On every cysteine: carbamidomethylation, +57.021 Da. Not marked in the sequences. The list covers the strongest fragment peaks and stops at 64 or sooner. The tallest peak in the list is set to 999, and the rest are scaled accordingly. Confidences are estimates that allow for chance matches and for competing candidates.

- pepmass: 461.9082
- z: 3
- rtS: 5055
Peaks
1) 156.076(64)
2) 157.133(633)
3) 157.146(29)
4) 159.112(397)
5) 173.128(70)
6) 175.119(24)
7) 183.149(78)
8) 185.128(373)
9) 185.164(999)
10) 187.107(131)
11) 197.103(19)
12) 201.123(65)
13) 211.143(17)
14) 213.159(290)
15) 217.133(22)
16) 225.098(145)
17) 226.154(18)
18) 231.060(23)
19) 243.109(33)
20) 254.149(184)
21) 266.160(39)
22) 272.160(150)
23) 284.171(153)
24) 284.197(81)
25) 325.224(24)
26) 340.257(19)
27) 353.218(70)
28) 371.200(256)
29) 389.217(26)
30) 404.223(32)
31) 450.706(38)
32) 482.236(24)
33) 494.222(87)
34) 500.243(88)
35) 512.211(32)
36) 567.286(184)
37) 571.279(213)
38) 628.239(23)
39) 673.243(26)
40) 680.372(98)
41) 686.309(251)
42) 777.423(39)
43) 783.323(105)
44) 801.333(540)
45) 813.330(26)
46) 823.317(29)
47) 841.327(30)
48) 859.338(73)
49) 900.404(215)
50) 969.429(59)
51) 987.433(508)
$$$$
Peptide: VIALSVDDAESHK
Est. probability: 80%
Competing matches: VLALSVDDAESHK - 20%
Matched peaks (first sequence):
a2: 185.164
int. IA-CO: 157.133
y7: 801.333
y9: 987.433
int. SV-CO: 159.112
int. IA: 185.128
b2: 213.159
y3: 371.200
y6: 686.309
y8: 900.404
y5: 571.279
int. ALS-H2O: 254.149
y2: 284.171
int. ALS: 272.160
int. SH: 225.098
int. SV: 187.107
y7-H2O: 783.323
y4: 500.243
y9(2+): 494.222
b3: 284.197
int. LS-CO: 173.128
int. LS: 201.123
y9-H2O: 969.429
y2-H2O: 266.160
y8(2+): 450.706
y4-H2O: 482.236
int. DD: 231.060
int. SH-CO: 197.103

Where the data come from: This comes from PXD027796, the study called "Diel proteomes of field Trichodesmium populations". Hand-picked colonies rinsed in filtered seawater, collected on 0.2 µm filters and flash frozen; SDS protein extraction, tube-gel trypsin digestion; 4 h C18 nanoLC gradient on a Q Exactive HF, MS1 m/z 380-1280, data-dependent acquisition. Recorded for this sample: organism: Trichodesmium; material: colonies of mixed morphology; setting: open ocean surface, subtropical Atlantic; extract: SDS protein extract, tryptic digest. Proteolysis was carried out with trypsin. Instrument of acquisition: Q Exactive HF.